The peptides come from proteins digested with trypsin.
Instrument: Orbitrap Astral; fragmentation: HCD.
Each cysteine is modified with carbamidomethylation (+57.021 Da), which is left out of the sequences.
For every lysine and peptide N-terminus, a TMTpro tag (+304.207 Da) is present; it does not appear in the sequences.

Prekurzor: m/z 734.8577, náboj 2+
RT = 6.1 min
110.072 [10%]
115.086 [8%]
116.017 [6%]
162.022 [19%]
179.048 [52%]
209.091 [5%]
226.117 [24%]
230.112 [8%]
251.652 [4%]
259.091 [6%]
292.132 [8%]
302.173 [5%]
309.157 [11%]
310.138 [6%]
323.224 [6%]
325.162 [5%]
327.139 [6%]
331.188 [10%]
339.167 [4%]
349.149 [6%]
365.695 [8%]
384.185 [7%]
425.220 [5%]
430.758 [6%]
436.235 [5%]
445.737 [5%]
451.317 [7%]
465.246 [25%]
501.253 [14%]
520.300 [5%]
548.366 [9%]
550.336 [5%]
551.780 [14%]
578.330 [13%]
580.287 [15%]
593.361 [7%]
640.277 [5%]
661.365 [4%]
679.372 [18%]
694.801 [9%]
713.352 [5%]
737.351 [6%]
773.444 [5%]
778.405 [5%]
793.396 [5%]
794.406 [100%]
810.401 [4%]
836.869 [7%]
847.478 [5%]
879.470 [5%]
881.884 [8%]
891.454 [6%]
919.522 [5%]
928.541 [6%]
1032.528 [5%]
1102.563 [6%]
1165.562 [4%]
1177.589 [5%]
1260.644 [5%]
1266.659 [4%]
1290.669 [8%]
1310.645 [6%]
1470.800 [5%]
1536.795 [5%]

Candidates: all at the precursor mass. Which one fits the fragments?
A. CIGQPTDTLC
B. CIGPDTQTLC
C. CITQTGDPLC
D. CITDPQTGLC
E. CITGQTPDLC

Choice D (CITDPQTGLC). How many b and y ions does each candidate match? 6 for A, 6 for B, 7 for C, 10 for D and 7 for E.

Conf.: 99%
Peak identities: 179.048 [y1], 292.132 [y2], 349.149 [y3], 465.246 [b1], 578.330 [b2], 679.372 [b3], 794.406 [b4], 891.454 [b5], 1177.589 [b8], 1290.669 [b9], 661.365 [b3-H2O], 1102.563 [b7-H2O], 550.336 [a2], 226.117 [internal-PQ], 230.112 [internal-QT], 384.185 [internal-PQTG]